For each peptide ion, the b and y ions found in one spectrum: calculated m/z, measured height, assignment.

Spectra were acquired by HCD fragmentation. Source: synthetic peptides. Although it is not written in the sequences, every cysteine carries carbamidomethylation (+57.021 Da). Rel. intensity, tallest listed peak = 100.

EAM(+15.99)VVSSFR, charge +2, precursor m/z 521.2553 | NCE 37
175.119(19) [y1] 201.087(9) [b2] 298.164(1) [y5^2] 322.187(6) [y2] 348.122(15) [b3]
409.219(14) [y3] 421.215(1) [y7^2] 447.191(2) [b4] 496.251(100) [y4] 595.320(95) [y5]
694.388(52) [y6] 841.424(4) [y7] 912.461(1) [y8]

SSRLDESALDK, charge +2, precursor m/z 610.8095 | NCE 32
147.113(71) [y1] 175.071(3) [b2] 262.140(100) [y2] 331.172(8) [b3] 344.667(1) [b6^2]
375.224(22) [y3] 388.183(4) [b7^2] 423.701(5) [b8^2] 444.257(2) [b4] 446.261(7) [y4]
480.243(1) [b9^2] 523.777(2) [y9^2] 533.293(10) [y5] 537.757(2) [b10^2] 559.283(29) [b5]
567.293(1) [y10^2] 662.336(12) [y6] 688.326(17) [b6] 775.358(16) [b7] 777.362(5) [y7]
846.395(66) [b8] 890.447(6) [y8] 959.479(46) [b9] 1074.506(58) [b10]

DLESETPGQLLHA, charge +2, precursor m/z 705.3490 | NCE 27
227.114(12) [y2] 229.118(42) [b2] 340.198(7) [y3] 358.161(28) [b3] 368.211(8) [y7^2]
418.735(2) [y8^2] 445.193(9) [b4] 453.282(9) [y4] 526.772(1) [y10^2] 574.235(5) [b5]
581.341(2) [y5] 591.293(2) [y11^2] 638.362(8) [y6] 660.825(1) [b12^2] 675.283(12) [b6]
735.415(100) [y7] 772.336(1) [b7] 836.462(37) [y8] 957.416(1) [b9] 965.505(11) [y9]
1052.537(32) [y10] 1070.500(1) [b10] 1181.580(8) [y11]

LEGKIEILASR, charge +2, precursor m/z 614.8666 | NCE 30
175.119(11) [y1] 243.134(25) [b2] 262.151(7) [y2] 300.155(8) [b3] 333.188(14) [y3]
428.250(18) [b4] 446.272(19) [y4] 465.293(12) [y8^2] 493.803(66) [y9^2] 541.334(24) [b5]
558.325(28) [y10^2] 559.356(29) [y5] 670.377(12) [b6] 688.399(85) [y6] 783.461(6) [b7]
801.483(100) [y7] 896.545(2) [b8] 929.578(4) [y8] 986.599(46) [y9] 1115.642(5) [y10]

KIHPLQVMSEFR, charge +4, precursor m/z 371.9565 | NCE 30
175.119(27) [y1] 242.186(3) [b2] 295.195(6) [b5^2] 322.187(73) [y2] 359.224(51) [b6^2]
379.245(18) [b3] 408.758(13) [b7^2] 451.230(18) [y3] 538.262(100) [y4] 589.382(18) [b5]
669.302(5) [y5] 717.441(34) [b6] 816.509(4) [b7]

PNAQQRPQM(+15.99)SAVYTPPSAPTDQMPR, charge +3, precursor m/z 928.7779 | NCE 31
175.119(5) [y1] 212.103(11) [b2] 272.172(4) [y2] 283.140(8) [b3] 411.199(5) [b4]
422.703(6) [y7^2] 458.221(3) [y8^2] 460.738(4) [b8^2] 531.271(20) [y4] 534.256(7) [b9^2]
550.264(15) [y10^2] 577.772(8) [b10^2] 598.790(100) [y11^2] 613.291(34) [b11^2] 662.825(26) [b12^2]
695.358(10) [b6] 744.357(9) [b13^2] 794.880(3) [b14^2] 844.398(31) [y7] 915.435(6) [y8]
1002.467(9) [y9] 1099.520(30) [y10] 1196.573(67) [y11] 1225.574(4) [b11] 1297.620(16) [y12]
1324.643(8) [b12] 1460.684(8) [y13] 1588.754(10) [b14]

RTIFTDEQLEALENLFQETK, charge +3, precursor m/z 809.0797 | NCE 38
147.113(13) [y1] 248.160(27) [y2] 258.156(4) [b2] 259.658(1) [b4^2] 310.182(1) [b5^2]
367.695(2) [b6^2] 371.240(23) [b3] 377.203(18) [y3] 432.217(13) [b7^2] 496.246(12) [b8^2]
505.262(26) [y4] 518.309(30) [b4] 552.788(13) [b9^2] 617.309(12) [b10^2] 619.356(26) [b5]
652.330(42) [y5] 652.828(3) [b11^2] 734.383(81) [b6] 765.414(13) [y6] 863.426(52) [b7]
879.457(22) [y7] 887.455(2) [b15^2] 991.484(100) [b8] 1008.500(25) [y8] 1104.568(20) [b9]
1121.584(13) [y9] 1192.621(13) [y10] 1233.611(22) [b10] 1304.648(18) [b11] 1321.663(7) [y11]
1417.732(3) [b12] 1434.747(2) [y12] 1546.775(1) [b13]

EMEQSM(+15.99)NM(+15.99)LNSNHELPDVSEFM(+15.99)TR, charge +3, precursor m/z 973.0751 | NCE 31
175.119(24) [y1] 212.105(4) [y3^2] 261.090(20) [b2] 276.167(4) [y2] 390.133(7) [b3]
549.250(14) [y9^2] 570.270(10) [y4] 699.313(8) [y5] 738.843(4) [y12^2] 786.345(30) [y6]
839.380(5) [y14^2] 885.413(29) [y7] 896.402(12) [y15^2] 952.944(8) [y16^2] 1000.440(7) [y8]
1083.483(9) [y18^2] 1097.493(100) [y9] 1157.001(4) [y19^2] 1200.517(8) [y20^2] 1210.577(22) [y10]
1339.620(11) [y11]